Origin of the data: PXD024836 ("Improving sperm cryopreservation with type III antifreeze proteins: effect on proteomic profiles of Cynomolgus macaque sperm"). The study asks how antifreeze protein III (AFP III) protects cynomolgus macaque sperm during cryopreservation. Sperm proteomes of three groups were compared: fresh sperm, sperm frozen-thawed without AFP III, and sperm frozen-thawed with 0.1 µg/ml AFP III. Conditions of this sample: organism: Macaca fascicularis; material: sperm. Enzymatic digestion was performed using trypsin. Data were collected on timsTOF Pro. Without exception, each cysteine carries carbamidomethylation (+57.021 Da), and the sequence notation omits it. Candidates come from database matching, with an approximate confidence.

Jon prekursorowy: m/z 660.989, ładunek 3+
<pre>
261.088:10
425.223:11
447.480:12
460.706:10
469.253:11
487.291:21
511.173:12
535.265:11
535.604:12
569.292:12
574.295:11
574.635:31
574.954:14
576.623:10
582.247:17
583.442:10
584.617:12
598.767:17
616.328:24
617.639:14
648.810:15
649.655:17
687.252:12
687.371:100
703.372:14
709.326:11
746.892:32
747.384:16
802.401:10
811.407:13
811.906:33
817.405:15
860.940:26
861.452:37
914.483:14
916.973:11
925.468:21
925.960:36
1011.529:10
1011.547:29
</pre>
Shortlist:
#1 MEVESHEKPQVAEALQR | almost certain
Mods: none | Molecular formula: C83H137N25O29S | Theoretical neutral mass: 1979.9735 Da | Bonds covered: 10 of 16 | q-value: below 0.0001 | Residues whose order the peaks leave open: H6-K8, Q10-V11, A14-R17
Labelled peaks:
- b2+, 261.09
- y4+, 487.29
- y15+++, 574.30
- y5+, 616.33
- y6+, 687.37
- y12++, 703.37
- y13++, 746.89
- y14-H2O++, 802.40
- y14++, 811.41
- y15++, 860.94
- y8+, 914.48
- y16++, 925.47
- y9+, 1011.55